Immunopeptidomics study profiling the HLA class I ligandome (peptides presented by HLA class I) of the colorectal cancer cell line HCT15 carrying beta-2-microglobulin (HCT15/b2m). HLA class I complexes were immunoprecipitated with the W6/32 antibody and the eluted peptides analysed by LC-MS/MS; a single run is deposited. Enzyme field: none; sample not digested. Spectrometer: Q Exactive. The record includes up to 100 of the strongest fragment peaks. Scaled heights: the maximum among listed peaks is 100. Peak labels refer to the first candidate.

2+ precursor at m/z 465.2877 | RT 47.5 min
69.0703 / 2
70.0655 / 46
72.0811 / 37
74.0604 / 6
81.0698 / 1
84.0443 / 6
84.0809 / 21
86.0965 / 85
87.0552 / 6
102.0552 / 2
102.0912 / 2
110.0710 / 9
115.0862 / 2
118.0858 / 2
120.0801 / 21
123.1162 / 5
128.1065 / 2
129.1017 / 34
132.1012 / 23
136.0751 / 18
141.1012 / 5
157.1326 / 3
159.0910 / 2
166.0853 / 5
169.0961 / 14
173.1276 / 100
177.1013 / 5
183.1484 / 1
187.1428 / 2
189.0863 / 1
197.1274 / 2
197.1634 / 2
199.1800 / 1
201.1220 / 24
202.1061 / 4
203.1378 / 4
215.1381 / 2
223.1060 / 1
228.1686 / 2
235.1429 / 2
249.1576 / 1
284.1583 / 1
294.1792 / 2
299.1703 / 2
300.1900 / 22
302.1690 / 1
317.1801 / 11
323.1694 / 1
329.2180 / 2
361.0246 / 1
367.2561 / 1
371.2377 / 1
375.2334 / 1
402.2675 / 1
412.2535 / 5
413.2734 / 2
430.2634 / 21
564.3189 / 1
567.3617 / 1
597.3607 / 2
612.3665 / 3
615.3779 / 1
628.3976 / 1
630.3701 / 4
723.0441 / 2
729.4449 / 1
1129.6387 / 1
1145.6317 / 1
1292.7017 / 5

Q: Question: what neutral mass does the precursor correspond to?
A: In daltons, 928.561, from (m/z − 1.00728) × 2.

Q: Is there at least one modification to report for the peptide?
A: No, none to report.

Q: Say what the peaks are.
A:
70.0655 → imm(P)
74.0604 → imm(T)
84.0809 → imm(K-NH3)
86.0965 → imm(L/I)
132.1012 → y1
141.1012 → int(PA-CO)
169.0961 → int(PA)
173.1276 → a2
187.1428 → int(LT-CO)
189.0863 → int(TS)
197.1274 → int(LT-H2O)
201.1220 → b2
203.1378 → y2
215.1381 → int(LT)
284.1583 → b3-H2O
299.1703 → int(TSK-H2O)
300.1900 → y3
302.1690 → b3
317.1801 → int(TSK)
329.2180 → int(SKI)
413.2734 → y4
430.2634 → int(LTSK)
612.3665 → b6-H2O
628.3976 → y6
729.4449 → y7

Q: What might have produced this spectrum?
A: SLTSKIPAL
ID confidence: very strong, 98%
Could also be: nothing close